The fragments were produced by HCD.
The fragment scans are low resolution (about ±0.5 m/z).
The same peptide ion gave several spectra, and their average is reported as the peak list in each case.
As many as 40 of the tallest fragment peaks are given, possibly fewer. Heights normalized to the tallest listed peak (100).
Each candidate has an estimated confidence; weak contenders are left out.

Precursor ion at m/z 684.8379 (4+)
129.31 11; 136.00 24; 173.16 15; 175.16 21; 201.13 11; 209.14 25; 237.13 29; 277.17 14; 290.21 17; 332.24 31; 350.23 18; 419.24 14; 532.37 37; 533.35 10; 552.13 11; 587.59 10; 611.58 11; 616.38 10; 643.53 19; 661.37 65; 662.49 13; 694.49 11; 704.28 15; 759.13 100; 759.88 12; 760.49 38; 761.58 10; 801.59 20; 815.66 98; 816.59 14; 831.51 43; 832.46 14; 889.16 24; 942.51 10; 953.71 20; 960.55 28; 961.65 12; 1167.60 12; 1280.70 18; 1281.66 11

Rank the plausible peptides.
HVLPSTGMAAHALDDLFEAVELEDR, 99%

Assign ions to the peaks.
y1+ (175.16); a2+ (209.14); b2+ (237.13); y2+ (290.21); b3-H2O+ (332.24); b3+ (350.23); y3+ (419.24); y4+ (532.37); y4+ isotope (533.35); b11++ (552.13); b12++ (587.59); y5+ (661.37); y5+ isotope (662.49); b15++ (759.13); y6+ (760.49); y6+ isotope (761.58); b16++ (815.66); y7+ (831.51); y7+ isotope (832.46); b17++ (889.16); y8-H2O+ (942.51); b18++ (953.71); y8+ (960.55); y8+ isotope (961.65)